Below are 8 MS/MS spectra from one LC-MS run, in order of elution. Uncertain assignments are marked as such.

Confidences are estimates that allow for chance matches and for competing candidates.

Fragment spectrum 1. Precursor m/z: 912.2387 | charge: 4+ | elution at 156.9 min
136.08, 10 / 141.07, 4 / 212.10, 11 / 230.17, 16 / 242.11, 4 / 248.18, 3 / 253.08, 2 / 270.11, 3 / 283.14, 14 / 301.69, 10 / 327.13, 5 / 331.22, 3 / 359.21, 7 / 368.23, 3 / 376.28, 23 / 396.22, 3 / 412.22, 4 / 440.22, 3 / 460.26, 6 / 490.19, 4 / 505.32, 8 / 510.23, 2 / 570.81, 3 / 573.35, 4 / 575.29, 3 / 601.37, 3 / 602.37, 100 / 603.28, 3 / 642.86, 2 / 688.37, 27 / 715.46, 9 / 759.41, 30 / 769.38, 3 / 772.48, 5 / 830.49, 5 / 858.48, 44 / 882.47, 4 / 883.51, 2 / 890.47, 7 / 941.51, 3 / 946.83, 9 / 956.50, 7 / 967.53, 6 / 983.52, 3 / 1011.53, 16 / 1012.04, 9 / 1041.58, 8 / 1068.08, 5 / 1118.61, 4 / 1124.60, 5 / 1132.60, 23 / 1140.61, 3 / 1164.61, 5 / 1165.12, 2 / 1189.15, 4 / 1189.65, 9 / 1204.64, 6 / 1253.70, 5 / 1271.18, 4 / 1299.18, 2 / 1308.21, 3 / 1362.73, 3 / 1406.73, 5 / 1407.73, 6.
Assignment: [TMT6plex]-ETIDAVPNAIPGRTDIELEIYGM[Oxidation]EGIPEK[TMT6plex] at M+1
Estimated confidence: 99%
Fragment ions:
- y(3), 602.37
- b(6), 858.48
- b(5), 759.41
- b(4), 688.37
- y(1), 376.28
- b(19)++, 1132.60
- cleaved tag, 230.17
- int(PNA), 283.14
- int(PN), 212.10
- imm Y, 136.08
- y(3)++, 301.69
- y(4), 715.46
- b(20)++ iso1, 1189.65
- y(2), 505.32
- y(8)-CH4SO, 1041.58
- b(15)++, 890.47
- b(1), 359.21
- b(2), 460.26
- y(9)-CH4SO, 1204.64
- b(18)++, 1068.08
- b(10), 1253.70
- y(5), 772.48
- a(6), 830.49
- b(20)++, 1189.15
- b(3), 573.35
- b(9), 1140.61
- a(1), 331.22
- int(PNAI), 396.22
- b(22)++, 1299.18
- y(6)-H2O, 883.51

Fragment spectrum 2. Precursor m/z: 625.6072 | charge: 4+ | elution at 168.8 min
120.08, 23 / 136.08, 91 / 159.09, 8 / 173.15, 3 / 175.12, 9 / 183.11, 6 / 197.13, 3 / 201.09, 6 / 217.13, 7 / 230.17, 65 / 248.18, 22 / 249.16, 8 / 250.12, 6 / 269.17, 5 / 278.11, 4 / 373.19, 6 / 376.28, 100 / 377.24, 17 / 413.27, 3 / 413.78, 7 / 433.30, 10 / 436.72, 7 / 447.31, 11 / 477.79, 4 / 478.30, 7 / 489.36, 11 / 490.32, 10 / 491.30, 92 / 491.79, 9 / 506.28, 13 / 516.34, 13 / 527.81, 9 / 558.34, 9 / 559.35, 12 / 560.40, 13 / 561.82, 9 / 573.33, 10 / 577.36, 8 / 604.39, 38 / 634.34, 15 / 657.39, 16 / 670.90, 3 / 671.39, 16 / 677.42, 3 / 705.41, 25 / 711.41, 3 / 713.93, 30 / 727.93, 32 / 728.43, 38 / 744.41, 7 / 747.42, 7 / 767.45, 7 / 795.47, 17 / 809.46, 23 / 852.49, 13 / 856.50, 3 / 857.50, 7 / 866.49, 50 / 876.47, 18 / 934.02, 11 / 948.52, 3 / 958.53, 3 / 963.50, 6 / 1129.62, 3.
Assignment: [TMT6plex]-FEQLELRPVLYNYLDK[TMT6plex] at M+1
Estimated confidence: 99%
Fragment ions:
- y(1), 376.28
- y(2), 491.30
- imm Y, 136.08
- cleaved tag, 230.17
- b(12)++, 866.49
- b(10)++ iso1, 728.43
- y(3), 604.39
- b(10)++, 727.93
- imm F, 120.08
- b(11)++, 809.46
- b(5), 876.47
- b(1), 377.24
- b(9)++, 671.39
- b(3), 634.34
- b(2), 506.28
- b(7)++, 573.33
- y(4), 767.45
- b(4), 747.42
- int(YN-CO), 250.12
- int(YN), 278.11
- int(PV), 197.13

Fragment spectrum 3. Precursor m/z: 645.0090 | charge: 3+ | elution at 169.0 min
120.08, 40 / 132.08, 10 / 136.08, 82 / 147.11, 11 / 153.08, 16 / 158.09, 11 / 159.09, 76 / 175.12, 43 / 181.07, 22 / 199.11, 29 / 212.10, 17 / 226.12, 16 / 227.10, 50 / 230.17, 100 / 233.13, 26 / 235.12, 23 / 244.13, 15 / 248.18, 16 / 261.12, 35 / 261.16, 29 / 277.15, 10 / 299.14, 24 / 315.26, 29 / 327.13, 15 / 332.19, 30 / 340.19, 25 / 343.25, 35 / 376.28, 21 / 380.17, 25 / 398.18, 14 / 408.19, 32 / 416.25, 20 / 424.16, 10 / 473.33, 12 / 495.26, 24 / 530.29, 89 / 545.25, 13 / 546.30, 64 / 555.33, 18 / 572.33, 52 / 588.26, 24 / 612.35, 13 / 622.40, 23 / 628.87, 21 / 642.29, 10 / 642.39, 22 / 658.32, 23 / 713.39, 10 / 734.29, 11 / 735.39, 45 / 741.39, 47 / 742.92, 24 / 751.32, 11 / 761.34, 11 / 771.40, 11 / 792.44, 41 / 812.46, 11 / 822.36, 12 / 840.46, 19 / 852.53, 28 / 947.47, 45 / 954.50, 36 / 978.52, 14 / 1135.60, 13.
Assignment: [TMT6plex]-WNPNVNWFVGGGSIR at M+1
Estimated confidence: 99%
Fragment ions:
- cleaved tag, 230.17
- b(2), 530.29
- imm W, 159.09
- y(6), 546.30
- b(4), 741.39
- y(1), 175.12
- y(8), 792.44
- imm F, 120.08
- b(6), 954.50
- b(1), 416.25
- b(5), 840.46
- y(9), 978.52
- a(5), 812.46
- y(1)-NH3, 158.09
- a(4), 713.39

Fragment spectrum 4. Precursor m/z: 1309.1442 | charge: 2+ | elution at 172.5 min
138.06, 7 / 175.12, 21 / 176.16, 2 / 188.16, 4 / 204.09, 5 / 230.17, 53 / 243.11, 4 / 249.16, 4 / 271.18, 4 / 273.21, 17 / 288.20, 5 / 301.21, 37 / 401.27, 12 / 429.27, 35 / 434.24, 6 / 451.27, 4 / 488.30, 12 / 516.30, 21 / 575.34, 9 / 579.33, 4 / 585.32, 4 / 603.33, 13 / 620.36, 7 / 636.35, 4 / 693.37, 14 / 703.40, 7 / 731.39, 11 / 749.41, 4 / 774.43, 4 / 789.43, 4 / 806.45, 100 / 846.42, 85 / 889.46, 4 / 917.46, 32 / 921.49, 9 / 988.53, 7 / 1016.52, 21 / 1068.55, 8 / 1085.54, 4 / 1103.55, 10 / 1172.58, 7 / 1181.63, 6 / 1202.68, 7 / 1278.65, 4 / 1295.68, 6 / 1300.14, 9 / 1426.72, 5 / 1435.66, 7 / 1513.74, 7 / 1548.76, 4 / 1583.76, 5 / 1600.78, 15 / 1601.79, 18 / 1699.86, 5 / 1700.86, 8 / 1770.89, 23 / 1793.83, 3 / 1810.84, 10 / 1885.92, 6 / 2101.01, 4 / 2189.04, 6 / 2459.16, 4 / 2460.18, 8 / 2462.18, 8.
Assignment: [TMT6plex]-AQSSQDAVSSMNLFDLGGQYLR at M+1
Estimated confidence: 99%
Fragment ions:
- y(7), 806.45
- b(6), 846.42
- cleaved tag, 230.17
- b(1), 301.21
- b(2), 429.27
- b(7), 917.46
- y(16), 1770.89
- b(8), 1016.52
- b(3), 516.30
- y(1), 175.12
- y(14) iso1, 1601.79
- a(1), 273.21
- y(14), 1600.78
- y(6), 693.37
- b(4), 603.33
- a(3), 488.30
- a(2), 401.27
- b(5), 731.39
- b(15), 1810.84
- b(9), 1103.55
- y(8), 921.49
- p-NH3++, 1300.14
- a(4), 575.34
- y(15) iso1, 1700.86
- y(9), 1068.55
- b(12), 1435.66
- a(5), 703.40
- y(13), 1513.74
- a(8), 988.53
- b(10)-H2O, 1172.58
- y(17), 1885.92
- y(11), 1295.68
- y(3)-NH3, 434.24
- y(10), 1181.63
- y(12), 1426.72
- y(15), 1699.86
- y(2), 288.20
- y(14)-NH3, 1583.76
- b(4)-H2O, 585.32
- y(11)-NH3, 1278.65
- y(7)-NH3, 789.43
- a(7), 889.46
- int(GGQ), 243.11
- y(5), 636.35
- y(3), 451.27
- y(19), 2101.01
- b(9)-H2O, 1085.54
- y(2)-NH3, 271.18
- y(4), 579.33
- b(13), 1548.76
- b(15)-NH3, 1793.83

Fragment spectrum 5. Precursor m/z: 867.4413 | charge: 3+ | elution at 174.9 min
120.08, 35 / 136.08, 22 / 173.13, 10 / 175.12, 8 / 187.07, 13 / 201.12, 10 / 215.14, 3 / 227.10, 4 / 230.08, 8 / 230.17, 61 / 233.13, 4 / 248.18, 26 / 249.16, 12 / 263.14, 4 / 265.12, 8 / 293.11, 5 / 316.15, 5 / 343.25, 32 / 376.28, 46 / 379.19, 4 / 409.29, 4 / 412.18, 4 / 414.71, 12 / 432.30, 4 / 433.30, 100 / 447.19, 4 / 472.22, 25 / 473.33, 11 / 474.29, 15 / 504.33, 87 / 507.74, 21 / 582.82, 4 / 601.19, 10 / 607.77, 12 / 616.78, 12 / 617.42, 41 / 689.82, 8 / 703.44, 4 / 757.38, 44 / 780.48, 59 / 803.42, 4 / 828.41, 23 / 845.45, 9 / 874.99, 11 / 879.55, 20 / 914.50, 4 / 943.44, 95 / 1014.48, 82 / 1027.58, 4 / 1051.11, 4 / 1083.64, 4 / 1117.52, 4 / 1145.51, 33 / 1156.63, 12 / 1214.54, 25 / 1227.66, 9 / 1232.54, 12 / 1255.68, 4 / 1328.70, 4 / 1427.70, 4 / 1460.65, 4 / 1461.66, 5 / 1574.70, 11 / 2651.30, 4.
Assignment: [TMT6plex]-IMN[Ammonia-loss]GEADAMSLDGGFVYIAGK[TMT6plex]
Estimated confidence: 70%
Not ruled out: another sequence or form, probability 30%
Fragment ions:
- y(2), 433.30
- b(7), 943.44
- y(3), 504.33
- b(8), 1014.48
- cleaved tag, 230.17
- y(5), 780.48
- y(1), 376.28
- b(5), 757.38
- y(4), 617.42
- imm F, 120.08
- b(9), 1145.51
- b(1), 343.25
- b(10)-H2O, 1214.54
- b(6), 828.41
- imm Y, 136.08
- y(6), 879.55
- b(2), 474.29
- int(GE), 187.07
- b(10), 1232.54
- b(14), 1574.70
- int(SL), 201.12
- int(SL-CO), 173.13
- int(DGG), 230.08
- int(SLD), 316.15
- b(12) iso1, 1461.66
- y(8), 1083.64
- int(VY), 263.14
- b(12), 1460.65
- y(10), 1255.68
- a(9), 1117.52
- int(MSLD), 447.19

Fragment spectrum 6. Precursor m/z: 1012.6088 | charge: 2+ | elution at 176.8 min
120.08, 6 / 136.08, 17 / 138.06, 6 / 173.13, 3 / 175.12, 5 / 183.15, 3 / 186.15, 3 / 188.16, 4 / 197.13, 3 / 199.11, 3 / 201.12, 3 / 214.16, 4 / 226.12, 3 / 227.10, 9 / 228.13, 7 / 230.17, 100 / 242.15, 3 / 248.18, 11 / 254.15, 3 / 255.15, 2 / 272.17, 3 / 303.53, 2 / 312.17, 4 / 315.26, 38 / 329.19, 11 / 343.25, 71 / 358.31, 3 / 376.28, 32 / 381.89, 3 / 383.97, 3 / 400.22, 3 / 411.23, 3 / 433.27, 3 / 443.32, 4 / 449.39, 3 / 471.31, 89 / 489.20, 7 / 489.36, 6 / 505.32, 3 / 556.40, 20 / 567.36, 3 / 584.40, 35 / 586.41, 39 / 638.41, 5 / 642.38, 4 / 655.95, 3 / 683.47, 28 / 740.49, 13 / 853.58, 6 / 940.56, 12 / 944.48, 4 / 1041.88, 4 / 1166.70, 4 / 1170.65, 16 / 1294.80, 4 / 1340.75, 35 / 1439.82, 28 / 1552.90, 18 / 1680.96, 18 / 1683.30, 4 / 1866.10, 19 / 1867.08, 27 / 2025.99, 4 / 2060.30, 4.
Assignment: [TMT6plex]-IQIVGLTELQSLAVGPR at M+1
Estimated confidence: 99%
Fragment ions:
- cleaved tag, 230.17
- b(2), 471.31
- b(1), 343.25
- a(1), 315.26
- y(13), 1340.75
- b(3), 584.40
- y(14), 1439.82
- b(4), 683.47
- a(3), 556.40
- y(16), 1680.96
- y(15), 1552.90
- y(11), 1170.65
- b(5), 740.49
- y(9), 940.56
- y(3), 329.19
- int(AVG), 228.13
- b(6), 853.58
- y(1), 175.12
- y(3)-NH3, 312.17
- a(2), 443.32
- int(QI-CO), 214.16
- int(QI), 242.15
- int(QSLA), 400.22
- int(VGP), 254.15
- int(SL-CO), 173.13
- y(4)-NH3, 411.23
- y(2), 272.17
- int(SL), 201.12
- y(2)-NH3, 255.15

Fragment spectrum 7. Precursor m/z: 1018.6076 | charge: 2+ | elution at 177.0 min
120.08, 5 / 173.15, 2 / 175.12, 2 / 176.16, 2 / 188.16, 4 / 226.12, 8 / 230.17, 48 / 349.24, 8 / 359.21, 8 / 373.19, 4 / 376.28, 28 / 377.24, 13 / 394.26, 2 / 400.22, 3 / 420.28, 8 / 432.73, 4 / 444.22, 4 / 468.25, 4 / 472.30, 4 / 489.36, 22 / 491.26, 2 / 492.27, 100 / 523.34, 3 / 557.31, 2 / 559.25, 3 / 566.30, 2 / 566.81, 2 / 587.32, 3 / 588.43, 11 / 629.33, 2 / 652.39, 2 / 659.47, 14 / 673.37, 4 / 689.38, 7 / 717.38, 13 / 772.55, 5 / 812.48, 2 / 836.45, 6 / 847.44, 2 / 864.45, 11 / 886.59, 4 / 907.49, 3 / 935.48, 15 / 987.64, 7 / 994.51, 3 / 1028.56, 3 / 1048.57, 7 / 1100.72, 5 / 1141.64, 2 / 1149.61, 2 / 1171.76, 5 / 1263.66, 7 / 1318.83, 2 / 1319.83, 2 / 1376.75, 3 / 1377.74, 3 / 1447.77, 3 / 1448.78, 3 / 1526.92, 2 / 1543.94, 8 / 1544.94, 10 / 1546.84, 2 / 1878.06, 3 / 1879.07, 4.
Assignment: [TMT6plex]-FDPQFALTNIAVLK[TMT6plex] at M+1
Estimated confidence: 99%
Fragment ions:
- b(2), 492.27
- cleaved tag, 230.17
- y(1), 376.28
- y(2), 489.36
- b(6), 935.48
- y(4), 659.47
- b(1), 377.24
- b(4), 717.38
- y(3), 588.43
- b(5), 864.45
- y(12) iso1, 1544.94
- y(12), 1543.94
- a(1), 349.24
- int(PQ), 226.12
- b(7), 1048.57
- b(9), 1263.66
- y(7), 987.64
- a(4), 689.38
- a(5), 836.45
- y(8), 1100.72
- imm F, 120.08
- y(5), 772.55
- y(9), 1171.76
- y(6), 886.59
- int(PQFA), 444.22
- int(PQF), 373.19
- b(11) iso1, 1448.78
- b(10), 1376.75
- b(11), 1447.77
- a(6), 907.49
- int(ALTN), 400.22
- y(10) iso1, 1319.83
- b(12), 1546.84
- b(8), 1149.61
- int(PQFAL), 557.31
- y(12)-NH3, 1526.92
- y(10), 1318.83

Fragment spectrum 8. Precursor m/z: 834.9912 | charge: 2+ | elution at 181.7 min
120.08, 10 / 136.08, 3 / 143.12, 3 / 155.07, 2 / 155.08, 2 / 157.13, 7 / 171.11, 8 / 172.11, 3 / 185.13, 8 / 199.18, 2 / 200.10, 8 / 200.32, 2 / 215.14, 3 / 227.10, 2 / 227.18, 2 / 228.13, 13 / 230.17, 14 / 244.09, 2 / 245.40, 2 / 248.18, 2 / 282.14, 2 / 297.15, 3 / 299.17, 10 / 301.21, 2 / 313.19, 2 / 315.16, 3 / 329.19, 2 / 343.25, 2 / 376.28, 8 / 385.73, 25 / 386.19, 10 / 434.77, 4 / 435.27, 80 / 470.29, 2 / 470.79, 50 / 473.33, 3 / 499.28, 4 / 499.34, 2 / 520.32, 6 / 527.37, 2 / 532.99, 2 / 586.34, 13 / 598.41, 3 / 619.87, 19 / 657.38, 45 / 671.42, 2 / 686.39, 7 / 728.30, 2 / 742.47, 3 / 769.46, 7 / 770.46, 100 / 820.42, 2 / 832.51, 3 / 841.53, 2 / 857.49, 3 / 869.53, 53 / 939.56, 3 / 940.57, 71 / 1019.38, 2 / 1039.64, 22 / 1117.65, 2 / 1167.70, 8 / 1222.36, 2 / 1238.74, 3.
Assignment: [TMT6plex]-INEAIVAVQAIIAD
Estimated confidence: 99%
Fragment ions:
- b(5), 770.46
- b(7), 940.57
- b(6), 869.53
- b(4), 657.38
- b(8), 1039.64
- cleaved tag, 230.17
- int(VQ), 228.13
- b(3), 586.34
- int(AVQ), 299.17
- int(AI), 185.13
- b(9), 1167.70
- int(QA), 200.10
- int(VA), 171.11
- int(AI-CO), 157.13
- a(5), 742.47
- int(VA-CO), 143.12
- b(10), 1238.74
- int(QA-CO), 172.11
- b(1), 343.25
- int(NE), 244.09
- a(6), 841.53
- int(QAI), 313.19
- int(II-CO), 199.18
- int(II), 227.18

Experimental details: Organism of origin: Homo sapiens. Experimental condition: material: lung tissue; clinical group: never-smoker lung adenocarcinoma without EGFR or ALK alteration; extract: tryptic peptides, high-pH reversed-phase fraction, global proteome; fraction: 24. Digestion protease: trypsin. MS2 spectra: HCD, acquired on Q Exactive.